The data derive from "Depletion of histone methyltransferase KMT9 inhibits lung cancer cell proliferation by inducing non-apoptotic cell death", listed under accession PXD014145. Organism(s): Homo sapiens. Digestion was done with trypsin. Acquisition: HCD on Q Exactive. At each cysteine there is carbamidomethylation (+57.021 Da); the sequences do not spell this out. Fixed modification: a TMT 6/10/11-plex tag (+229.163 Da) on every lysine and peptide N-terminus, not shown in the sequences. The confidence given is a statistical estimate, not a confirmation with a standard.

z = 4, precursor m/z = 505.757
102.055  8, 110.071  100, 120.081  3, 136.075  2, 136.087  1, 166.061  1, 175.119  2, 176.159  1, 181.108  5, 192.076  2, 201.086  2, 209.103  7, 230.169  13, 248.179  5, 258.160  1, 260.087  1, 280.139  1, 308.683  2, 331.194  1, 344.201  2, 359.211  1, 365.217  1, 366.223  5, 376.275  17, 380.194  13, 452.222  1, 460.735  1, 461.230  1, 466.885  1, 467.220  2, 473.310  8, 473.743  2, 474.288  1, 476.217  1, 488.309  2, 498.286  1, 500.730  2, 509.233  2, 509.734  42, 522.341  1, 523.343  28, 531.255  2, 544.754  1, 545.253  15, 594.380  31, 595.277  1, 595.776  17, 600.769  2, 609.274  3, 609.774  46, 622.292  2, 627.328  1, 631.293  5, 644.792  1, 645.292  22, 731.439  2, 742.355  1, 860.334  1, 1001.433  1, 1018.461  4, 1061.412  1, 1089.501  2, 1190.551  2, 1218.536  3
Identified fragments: 110.071 is immonium H, 609.774 is b9^2, 509.734 is b7^2, 594.380 is y3, 523.343 is y2, 645.292 is b10^2, 376.275 is y1, 545.253 is b8^2, 380.194 is b4^2, 230.169 is cleaved tag, 102.055 is immonium E, 209.103 is int. AH, 181.108 is int. AH-CO, 366.223 is y4^2, 1018.461 is b7, 1218.536 is b9, 120.081 is immonium F, 1089.501 is b8, 731.439 is y4, 600.769 is b9-H2O^2, 500.730 is b7-H2O^2, 201.086 is int. AE, 1190.551 is a9, 498.286 is b2-NH3, 359.211 is b1, 742.355 is b4-NH3, 258.160 is b2^2, 280.139 is int. AHA, 1001.433 is b7-NH3, 476.217 is b11^3, 627.328 is b3-NH3, 452.222 is b6^2, 260.087 is int. DSG
Matches:
1) EREDSGDAEAHAFK [very strong]
Formula: C80[13C]8H136N22[15N]2O30; Share of listed intensity explained: 83%; Bonds covered: 11 of 13; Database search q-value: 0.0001; Source protein: Bromodomain-containing protein 7 (BRD7, Q9NPI1); Residues: 275-288; Neutral mass: 2018.999 Da